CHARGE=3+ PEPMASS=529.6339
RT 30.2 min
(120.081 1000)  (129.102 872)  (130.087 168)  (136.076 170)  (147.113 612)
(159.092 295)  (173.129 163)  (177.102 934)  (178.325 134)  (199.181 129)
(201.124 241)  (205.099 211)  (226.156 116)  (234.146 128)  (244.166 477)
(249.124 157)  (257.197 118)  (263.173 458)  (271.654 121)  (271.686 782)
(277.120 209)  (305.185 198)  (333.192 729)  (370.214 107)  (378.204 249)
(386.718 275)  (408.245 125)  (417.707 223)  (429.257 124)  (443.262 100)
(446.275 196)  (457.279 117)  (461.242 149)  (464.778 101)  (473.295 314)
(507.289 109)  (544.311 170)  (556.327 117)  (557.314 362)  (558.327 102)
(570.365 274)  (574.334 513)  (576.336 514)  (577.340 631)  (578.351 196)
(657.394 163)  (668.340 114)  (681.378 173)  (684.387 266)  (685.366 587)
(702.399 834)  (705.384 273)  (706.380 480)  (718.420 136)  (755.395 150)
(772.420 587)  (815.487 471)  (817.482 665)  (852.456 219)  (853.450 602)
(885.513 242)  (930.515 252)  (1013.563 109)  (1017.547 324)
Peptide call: KKEAISDLQQLWK
Assignment confidence: very high
Elemental formula: C72H119N19O21
Precursor error: -1.8 ppm
From protein: Signal recognition particle subunit SRP72 (SRP72, O76094)
Precursor neutral mass: 1585.880 Da
Order not shown by the fragments: E3-A4
What each peak is:
(120.081 1000)[unknown]  (129.102 872)[b2(2+)]  (130.087 168)[y1-NH3]  (136.076 170)[unknown]  (147.113 612)[y1]
(159.092 295)[imm(W)]  (173.129 163)[int IS-CO]  (177.102 934)[unknown]  (178.325 134)[unknown]  (199.181 129)[unknown]
(201.124 241)[int IS]  (205.099 211)[unknown]  (226.156 116)[unknown]  (234.146 128)[unknown]  (244.166 477)[unknown]
(249.124 157)[unknown]  (257.197 118)[b2]  (263.173 458)[unknown]  (271.654 121)[unknown]  (271.686 782)[unknown]
(277.120 209)[unknown]  (305.185 198)[unknown]  (333.192 729)[y2]  (370.214 107)[unknown]  (378.204 249)[b7-NH3(2+)]
(386.718 275)[b7(2+)]  (408.245 125)[y6(2+)]  (417.707 223)[unknown]  (429.257 124)[y3-NH3]  (443.262 100)[b8(2+)]
(446.275 196)[y3]  (457.279 117)[b4]  (461.242 149)[unknown]  (464.778 101)[unknown]  (473.295 314)[unknown]
(507.289 109)[b9(2+)]  (544.311 170)[unknown]  (556.327 117)[y4-H2O]  (557.314 362)[y4-NH3]  (558.327 102)[unknown]
(570.365 274)[b5]  (574.334 513)[y4]  (576.336 514)[unknown]  (577.340 631)[unknown]  (578.351 196)[unknown]
(657.394 163)[b6]  (668.340 114)[unknown]  (681.378 173)[unknown]  (684.387 266)[unknown]  (685.366 587)[y5-NH3]
(702.399 834)[y5]  (705.384 273)[unknown]  (706.380 480)[unknown]  (718.420 136)[unknown]  (755.395 150)[b7-NH3]
(772.420 587)[b7]  (815.487 471)[y6]  (817.482 665)[unknown]  (852.456 219)[unknown]  (853.450 602)[unknown]
(885.513 242)[b8]  (930.515 252)[y7]  (1013.563 109)[b9]  (1017.547 324)[y8]

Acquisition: The sample was taken from Homo sapiens. Sample conditions: strain: HEK293T; material: cell lysate immunoprecipitate; genotype: Flag-DCLK1 overexpression; extract: co-immunoprecipitation. Protease: trypsin. The fragmentation method was HCD, and the measurements were made on Q Exactive Plus.